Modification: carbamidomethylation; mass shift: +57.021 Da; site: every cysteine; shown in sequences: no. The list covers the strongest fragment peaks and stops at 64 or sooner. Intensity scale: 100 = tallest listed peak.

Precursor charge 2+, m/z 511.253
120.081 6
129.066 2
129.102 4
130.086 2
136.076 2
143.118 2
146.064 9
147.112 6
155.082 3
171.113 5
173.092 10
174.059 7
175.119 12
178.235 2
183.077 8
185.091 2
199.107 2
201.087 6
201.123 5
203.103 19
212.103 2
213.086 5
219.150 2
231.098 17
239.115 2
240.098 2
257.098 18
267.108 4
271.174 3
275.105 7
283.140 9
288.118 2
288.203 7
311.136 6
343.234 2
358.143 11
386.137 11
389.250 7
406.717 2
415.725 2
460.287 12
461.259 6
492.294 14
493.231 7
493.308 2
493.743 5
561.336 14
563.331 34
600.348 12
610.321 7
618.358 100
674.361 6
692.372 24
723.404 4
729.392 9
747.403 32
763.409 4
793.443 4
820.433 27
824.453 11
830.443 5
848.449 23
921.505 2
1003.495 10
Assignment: (ac)-MTEGTATIR
Certainty: confident
Modified residues: acetylation on the N-terminus | Calculated mass: 1020.4910 Da | Matched intensity: 57% | Bonds covered: 8 of 8 | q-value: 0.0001 | Species: Spodoptera frugiperda | Observed mass: 1020.491 Da | Residues the ladder does not order: none
Fragment matches:
* 146.064 = a1
* 155.082 = internal TA-H2O
* 173.092 = internal TA
* 174.059 = b1
* 175.119 = y1
* 203.103 = internal TE-CO
* 213.086 = internal TE-H2O
* 231.098 = internal TE
* 257.098 = b2-H2O
* 271.174 = y2-NH3
* 275.105 = b2
* 288.118 = internal TEG
* 288.203 = y2
* 386.137 = b3-H2O
* 389.250 = y3
* 415.725 = y8-H2O 2+
* 460.287 = y4
* 561.336 = y5
* 600.348 = y6-H2O
* 618.358 = y6
* 729.392 = y7-H2O
* 747.403 = y7
* 830.443 = y8-H2O
* 848.449 = y8

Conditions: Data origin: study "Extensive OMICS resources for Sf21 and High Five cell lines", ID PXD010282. Species listed for the study: Spodoptera frugiperda and Trichoplusia ni. The sample: strain: High Five; material: cells; extract: tryptic peptides, high pH reversed-phase prefractionated; method: MaxQuant Andromeda peak list, HCD FTMS. Protein digestion was performed with trypsin. The software merged each recognised isotope cluster into one peak at charge 1.